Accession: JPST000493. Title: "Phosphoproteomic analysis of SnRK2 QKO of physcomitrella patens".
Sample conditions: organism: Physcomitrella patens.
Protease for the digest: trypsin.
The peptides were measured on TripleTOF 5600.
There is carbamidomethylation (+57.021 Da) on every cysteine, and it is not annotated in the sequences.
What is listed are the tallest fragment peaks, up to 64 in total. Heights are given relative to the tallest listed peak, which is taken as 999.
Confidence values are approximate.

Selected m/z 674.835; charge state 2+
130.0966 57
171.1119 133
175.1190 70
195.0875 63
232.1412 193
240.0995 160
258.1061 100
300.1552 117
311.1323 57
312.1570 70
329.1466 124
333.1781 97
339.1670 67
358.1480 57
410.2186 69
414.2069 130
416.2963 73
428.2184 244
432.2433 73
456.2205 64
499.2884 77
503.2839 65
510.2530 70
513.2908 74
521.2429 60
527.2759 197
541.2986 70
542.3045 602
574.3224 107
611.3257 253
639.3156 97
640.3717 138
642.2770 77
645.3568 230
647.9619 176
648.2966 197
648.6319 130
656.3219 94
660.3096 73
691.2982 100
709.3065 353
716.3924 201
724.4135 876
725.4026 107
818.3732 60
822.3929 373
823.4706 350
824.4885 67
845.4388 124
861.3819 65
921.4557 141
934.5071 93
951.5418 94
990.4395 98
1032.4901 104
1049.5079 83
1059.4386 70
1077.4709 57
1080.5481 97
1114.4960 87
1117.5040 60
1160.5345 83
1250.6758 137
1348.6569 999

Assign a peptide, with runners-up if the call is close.
VAEQVLS[Phospho]PNVGR (confidence 99%)

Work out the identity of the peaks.
175.1190 (y1+), 232.1412 (y2+), 542.3045 (y5+), 709.3065 (y6+), 822.3929 (y7+), 921.4557 (y8+), 1049.5079 (y9+), 171.1119 (b2+), 300.1552 (b3+), 428.2184 (b4+), 527.2759 (b5+), 640.3717 (b6+), 611.3257 (y6-H3PO4+), 691.2982 (y6-H2O+), 724.4135 (y7-H3PO4+), 823.4706 (y8-H3PO4+), 951.5418 (y9-H3PO4+), 1032.4901 (y9-NH3+), 1160.5345 (y10-H2O+), 510.2530 (b5-NH3+), 499.2884 (a5+), 1348.6569 (parent+), 240.0995 (int. EQ-H2O), 258.1061 (int. EQ), 311.1323 (int. AEQ-H2O), 329.1466 (int. AEQ)
Probable second peptide in the scan: IYHVM[Oxidation]SNESTEAAAAVADK, 3+, precursor 674.99. Ions: 333.1781 (y3+), 432.2433 (y4+), 503.2839 (y5+), 574.3224 (y6+), 645.3568 (y7+), 716.3924 (y8+), 845.4388 (y9+), 990.4395 (b8+), 1077.4709 (b9+)